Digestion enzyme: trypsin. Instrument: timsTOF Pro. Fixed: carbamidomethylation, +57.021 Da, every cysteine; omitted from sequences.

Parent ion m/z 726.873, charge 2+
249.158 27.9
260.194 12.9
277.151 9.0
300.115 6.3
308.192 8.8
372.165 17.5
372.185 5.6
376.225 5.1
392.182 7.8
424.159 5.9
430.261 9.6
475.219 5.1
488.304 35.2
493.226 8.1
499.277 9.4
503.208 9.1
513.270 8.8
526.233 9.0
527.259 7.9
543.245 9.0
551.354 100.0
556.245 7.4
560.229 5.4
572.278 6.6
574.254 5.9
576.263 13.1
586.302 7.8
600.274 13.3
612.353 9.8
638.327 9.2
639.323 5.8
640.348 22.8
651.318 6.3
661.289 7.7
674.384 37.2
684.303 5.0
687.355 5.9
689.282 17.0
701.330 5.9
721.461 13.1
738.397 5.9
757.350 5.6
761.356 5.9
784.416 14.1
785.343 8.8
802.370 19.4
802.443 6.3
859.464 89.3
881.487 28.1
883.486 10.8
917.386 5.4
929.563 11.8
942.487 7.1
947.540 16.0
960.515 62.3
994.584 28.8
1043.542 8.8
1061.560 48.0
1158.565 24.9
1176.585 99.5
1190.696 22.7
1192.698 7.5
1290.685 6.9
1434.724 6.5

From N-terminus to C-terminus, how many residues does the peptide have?
12 residues.

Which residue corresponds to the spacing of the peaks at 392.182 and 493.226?
It works out to 101.044, which fits threonine (T) (residue mass 101.048).

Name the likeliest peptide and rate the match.
YLDTTGQWIDLK
Certainty: secure, 99%

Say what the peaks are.
1176.585: y10, 859.464: y7, 960.515: y8, 1061.560: y9, 674.384: y5, 488.304: y4, 249.158: a2, 1158.565: y10-H2O, 372.165: int(GQW), 576.263: b5-H2O, 260.194: y2, 277.151: b2, 1043.542: y9-H2O, 493.226: b4, 392.182: b3, 942.487: y8-H2O, 802.443: y6, 761.356: b7-H2O, 475.219: b4-H2O
Probably co-isolated: CTPVICGLPPIPK [z=2] - 551.354: y5, 721.461: y7, 881.487: y8, 1190.696: y11